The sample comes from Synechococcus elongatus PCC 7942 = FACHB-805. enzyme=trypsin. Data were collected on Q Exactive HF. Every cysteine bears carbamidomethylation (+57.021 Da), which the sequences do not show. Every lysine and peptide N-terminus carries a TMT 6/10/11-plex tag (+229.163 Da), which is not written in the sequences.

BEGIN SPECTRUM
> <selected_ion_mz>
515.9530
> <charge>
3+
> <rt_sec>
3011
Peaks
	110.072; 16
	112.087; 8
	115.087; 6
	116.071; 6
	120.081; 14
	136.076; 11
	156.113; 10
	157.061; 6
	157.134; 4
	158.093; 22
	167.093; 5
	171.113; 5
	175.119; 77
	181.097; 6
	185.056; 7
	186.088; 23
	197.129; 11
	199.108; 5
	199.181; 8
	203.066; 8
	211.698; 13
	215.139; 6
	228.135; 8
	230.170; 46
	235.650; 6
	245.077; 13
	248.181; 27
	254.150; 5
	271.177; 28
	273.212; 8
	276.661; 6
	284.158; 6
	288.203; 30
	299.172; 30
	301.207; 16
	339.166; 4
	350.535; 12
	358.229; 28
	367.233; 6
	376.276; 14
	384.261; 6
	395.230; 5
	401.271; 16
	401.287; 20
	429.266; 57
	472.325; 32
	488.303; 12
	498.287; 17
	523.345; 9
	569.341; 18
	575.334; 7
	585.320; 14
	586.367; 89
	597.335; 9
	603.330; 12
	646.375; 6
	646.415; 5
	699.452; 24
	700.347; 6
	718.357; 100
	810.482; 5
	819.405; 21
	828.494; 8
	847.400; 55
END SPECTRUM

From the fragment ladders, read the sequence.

The uncharged mass of the precursor at m/z 515.9530 (3+) is 1544.837 Da.

y series | from C-terminus | start H2O + H+ (19.018):
y1 175.119: +156.101 = R
y2 288.203: +113.084 = L/I
y3 401.287: +113.084 = L/I
y4 472.325: +71.038 = A
y5 586.367: +114.042 = N
y6 699.452: +113.085 = L/I
y7 828.494: +129.042 = E
Subtracting the last y ion from MH+: 717.35 = unidentified residues

b ladder, starting at 1.007 for a proton, read from the N-terminus:
b1 301.207: +300.200 = A with the terminal +229.16
b2 358.229: +57.022 = G
b3 429.266: +71.037 = A
b5 603.330: +174.064 = perhaps S + S
b6 718.357: +115.027 = D
b7 847.400: +129.043 = E

That gives AGA[gap 174.064]DELNALLR; these steps do not settle the rest. Leu and Ile weigh the same, so both are written L.

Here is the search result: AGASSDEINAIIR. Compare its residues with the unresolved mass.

- SS: calculated 174.064, observed 174.064
Its calculated mass is 1544.836 Da, and the precursor gives 1544.837.

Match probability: 99%
Peak assignments: 112.087 (imm(R-NH3)), 158.093 (y1-NH3), 175.119 (y1), 185.056 (int(SD-H2O)), 186.088 (int(NA)), 203.066 (int(SD)), 228.135 (int(IN)), 230.170 (intact tag), 245.077 (int(DE)), 271.177 (y2-NH3), 273.212 (a1), 288.203 (y2), 299.172 (int(INA)), 301.207 (b1), 358.229 (b2), 384.261 (y3-NH3), 401.271 (a3), 401.287 (y3), 429.266 (b3), 472.325 (y4), 498.287 (b4-H2O), 569.341 (y5-NH3), 575.334 (a5), 585.320 (b5-H2O), 586.367 (y5), 603.330 (b5), 699.452 (y6), 700.347 (b6-H2O), 718.357 (b6), 810.482 (y7-H2O), 819.405 (a7), 828.494 (y7), 847.400 (b7)